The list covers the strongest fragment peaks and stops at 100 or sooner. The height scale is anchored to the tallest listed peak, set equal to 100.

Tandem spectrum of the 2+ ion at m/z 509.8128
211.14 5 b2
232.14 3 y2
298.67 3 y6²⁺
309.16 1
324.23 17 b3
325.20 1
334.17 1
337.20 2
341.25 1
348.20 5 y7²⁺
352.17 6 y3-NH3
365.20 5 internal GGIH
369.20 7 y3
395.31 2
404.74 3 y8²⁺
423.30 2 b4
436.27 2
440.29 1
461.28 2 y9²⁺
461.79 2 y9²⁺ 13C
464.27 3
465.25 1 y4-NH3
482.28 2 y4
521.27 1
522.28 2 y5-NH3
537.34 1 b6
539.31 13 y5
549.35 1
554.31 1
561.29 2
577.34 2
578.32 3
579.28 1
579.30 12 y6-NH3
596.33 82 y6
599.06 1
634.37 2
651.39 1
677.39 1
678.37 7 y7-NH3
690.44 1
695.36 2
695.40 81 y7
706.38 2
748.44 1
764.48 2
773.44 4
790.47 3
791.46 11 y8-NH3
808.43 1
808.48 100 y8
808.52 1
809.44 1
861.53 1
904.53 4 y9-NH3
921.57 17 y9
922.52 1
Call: PILVGGIHGR, 99%
Chemical formula: C46H79N15O11; Monoisotopic mass: 1017.6083 Da; Error: +2.6 ppm; Explained intensity: 88%; Backbone bonds with an ion: 8 of 9; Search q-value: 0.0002; Observed mass: 1017.611 Da; Order not shown by the fragments: G9-R10

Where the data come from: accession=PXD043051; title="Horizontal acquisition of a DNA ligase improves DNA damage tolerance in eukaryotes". Organism of origin: Adineta vaga. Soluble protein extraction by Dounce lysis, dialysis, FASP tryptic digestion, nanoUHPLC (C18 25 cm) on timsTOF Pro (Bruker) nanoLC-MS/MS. The peptides result from digestion with trypsin. Instrument used: timsTOF Pro.